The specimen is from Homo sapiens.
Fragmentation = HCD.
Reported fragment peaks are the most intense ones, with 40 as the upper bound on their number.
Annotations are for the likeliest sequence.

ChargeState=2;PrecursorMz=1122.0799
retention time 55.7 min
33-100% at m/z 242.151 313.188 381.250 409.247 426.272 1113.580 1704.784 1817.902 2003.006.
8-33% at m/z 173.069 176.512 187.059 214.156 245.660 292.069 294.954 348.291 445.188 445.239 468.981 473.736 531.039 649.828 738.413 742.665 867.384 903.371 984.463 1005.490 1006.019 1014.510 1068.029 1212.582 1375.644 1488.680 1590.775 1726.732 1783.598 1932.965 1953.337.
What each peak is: 313.188 b3, 242.151 b2, 426.272 b4, 1113.580 parent-NH3^2, 409.247 b4-NH3, 1817.902 y16, 214.156 a2, 1375.644 y12, 984.463 y9, 1005.490 b18-NH3^2, 738.413 b7-NH3, 1212.582 y11
Sequences that fit:
#1 QLAILDTLYEVHGLESDEVV (0.90)
Modified residues: none
Precursor error: +3.7 ppm
Protein match: Pleckstrin homology domain-containing family A member 8 (PLEKHA8, Q96JA3)
Neutral mass: 2242.145 Da
Residues whose order the peaks leave open: Q1-L2, L5-L8, E10-V11, H12-V20